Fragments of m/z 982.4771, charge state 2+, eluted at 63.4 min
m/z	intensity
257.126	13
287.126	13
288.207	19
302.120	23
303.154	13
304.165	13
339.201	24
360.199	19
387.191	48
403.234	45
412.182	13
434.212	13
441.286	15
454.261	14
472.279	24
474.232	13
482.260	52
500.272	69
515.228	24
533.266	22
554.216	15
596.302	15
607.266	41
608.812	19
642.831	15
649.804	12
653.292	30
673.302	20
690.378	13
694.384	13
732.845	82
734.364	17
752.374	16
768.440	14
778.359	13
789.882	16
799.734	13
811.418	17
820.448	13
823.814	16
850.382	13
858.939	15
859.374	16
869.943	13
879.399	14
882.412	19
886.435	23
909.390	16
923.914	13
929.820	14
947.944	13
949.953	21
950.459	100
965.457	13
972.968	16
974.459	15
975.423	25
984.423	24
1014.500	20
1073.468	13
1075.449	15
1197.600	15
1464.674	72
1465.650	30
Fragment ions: 304.165 y2+ +ER | 607.266 y5+ +SSE | 950.459 y8+ +PFV | 1464.674 y13+ | 732.845 y13++ | 882.412 y16++ +GEI | 387.191 b4+ | 500.272 b5+ +I | 886.435 b9+ | 1014.500 b10+ +Q | 482.260 b5-H2O+ | 472.279 a5+ | 515.228 PAM[Oxidation]AQ internal
Peptide call: SLGEIPAM[Oxidation]AQPFVSSEER
ID confidence: moderate
Precursor neutral mass: 1962.940 Da

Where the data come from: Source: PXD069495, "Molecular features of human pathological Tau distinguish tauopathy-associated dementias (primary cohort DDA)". The material is from Homo sapiens. Sample details: material: cerebral cortex; clinical group: Alzheimer disease; extract: sarkosyl-insoluble fraction. Digestion was done with trypsin. Measured on timsTOF Pro.